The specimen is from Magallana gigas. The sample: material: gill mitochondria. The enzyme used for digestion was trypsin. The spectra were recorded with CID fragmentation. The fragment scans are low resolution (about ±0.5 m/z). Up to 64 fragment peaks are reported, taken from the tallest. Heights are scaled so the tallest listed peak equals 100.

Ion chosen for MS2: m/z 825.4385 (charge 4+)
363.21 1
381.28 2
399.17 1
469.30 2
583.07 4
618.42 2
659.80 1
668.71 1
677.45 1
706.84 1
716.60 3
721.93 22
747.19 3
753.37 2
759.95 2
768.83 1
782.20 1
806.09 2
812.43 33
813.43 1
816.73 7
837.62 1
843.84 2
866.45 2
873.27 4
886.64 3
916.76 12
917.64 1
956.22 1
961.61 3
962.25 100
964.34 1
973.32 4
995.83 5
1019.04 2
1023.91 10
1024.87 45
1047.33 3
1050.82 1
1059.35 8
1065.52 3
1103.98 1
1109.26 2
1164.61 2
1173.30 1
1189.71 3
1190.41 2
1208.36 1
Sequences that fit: {"QVSTPEEIAQVATISANGDKAIGDLIAEAMKK": "90%"}
Modifications: none
Elemental formula: C141H240N38O50S
Share of listed intensity explained: 62%
Cleavages seen: 9 of 31
Precursor neutral mass: 3297.725 Da
Order not shown by the fragments: Q1-V2, P5-I8, A9-V11, A16-K32
Labelled peaks:
873.27 y17 2+
916.76 y18 2+ +S
973.32 y19 2+ +I
1023.91 y20 2+ +T
1059.35 y21 2+ +A
806.09 y24 3+ +AQV
962.25 y28 3+
995.83 y29 3+ +T
1024.87 y30 3+ +S
866.45 b8-H2O
1065.52 b10-H2O
1189.71 b24-H2O 2+